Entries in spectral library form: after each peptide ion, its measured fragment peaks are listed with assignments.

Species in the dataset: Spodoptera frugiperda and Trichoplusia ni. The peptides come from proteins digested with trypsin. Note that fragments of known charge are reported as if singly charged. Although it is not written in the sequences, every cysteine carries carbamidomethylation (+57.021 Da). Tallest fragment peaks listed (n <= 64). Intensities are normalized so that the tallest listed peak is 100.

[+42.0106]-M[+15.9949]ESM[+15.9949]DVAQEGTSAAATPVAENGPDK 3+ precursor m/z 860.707
```text
926.456 Th / 100 = y9
190.054 Th / 41 = b1
1098.537 Th / 25 = y11
1229.565 Th / 23
1027.505 Th / 23 = y10
178.236 Th / 23
730.341 Th / 18 = y7
1066.490 Th / 15
668.190 Th / 14 = b5
416.219 Th / 13 = y4
1169.578 Th / 8 = y12
739.847 Th / 8
1358.616 Th / 8
767.265 Th / 8 = b6
461.133 Th / 7
1495.651 Th / 7
319.095 Th / 6 = b2
530.255 Th / 6 = y5
928.476 Th / 6
1028.526 Th / 6
1267.576 Th / 6
479.146 Th / 5 = internal-ESM[+15.9949]D
183.149 Th / 5
1027.737 Th / 5
1152.591 Th / 5
735.847 Th / 5
535.146 Th / 5 = b4-H2O
300.258 Th / 4
326.660 Th / 4
659.305 Th / 4 = y6
194.865 Th / 4
283.961 Th / 4
369.218 Th / 4
173.946 Th / 4
132.746 Th / 4
152.360 Th / 4
134.024 Th / 3
129.986 Th / 3
121.686 Th / 3
```
P(correct): 0.99

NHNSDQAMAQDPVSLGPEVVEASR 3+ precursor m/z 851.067
```text
943.482 Th / 100 = y9
886.463 Th / 54 = y8
1143.601 Th / 48 = y11
1212.460 Th / 39 = b11
1339.719 Th / 35 = y13
767.310 Th / 27 = b7
898.349 Th / 20 = b8
1056.572 Th / 20 = y10
969.385 Th / 12 = b9
1097.451 Th / 10 = b10
561.302 Th / 10 = y5
169.134 Th / 10 = internal-PV-CO
266.151 Th / 9 = internal-PVS-H2O
696.268 Th / 9 = b6
660.370 Th / 9 = y6
284.161 Th / 7 = internal-PVS
244.092 Th / 7 = internal-DQ
333.187 Th / 6 = y3
1242.664 Th / 6 = y12
881.326 Th / 4 = b8-NH3
381.177 Th / 4
462.232 Th / 4 = y4
1195.435 Th / 4 = b11-NH3
252.110 Th / 3 = b2
227.103 Th / 3 = internal-PE
298.103 Th / 3
750.288 Th / 3 = b7-NH3
1454.735 Th / 3 = y14
925.477 Th / 3 = y9-H2O
315.128 Th / 3 = internal-DQA
912.003 Th / 3
443.738 Th / 3 = y8^2+
789.410 Th / 2 = y7
449.678 Th / 2 = b8^2+
615.732 Th / 2
197.128 Th / 2 = internal-PV
1099.488 Th / 2
485.196 Th / 2 = b9^2+
284.126 Th / 2 = internal-GPE
568.219 Th / 2 = b5
391.069 Th / 2
441.162 Th / 2 = b8-NH3^2+
385.297 Th / 2
220.275 Th / 2
213.087 Th / 2 = internal-DP
189.860 Th / 2
156.747 Th / 2
153.690 Th / 1
128.688 Th / 1
```
P(correct): 0.99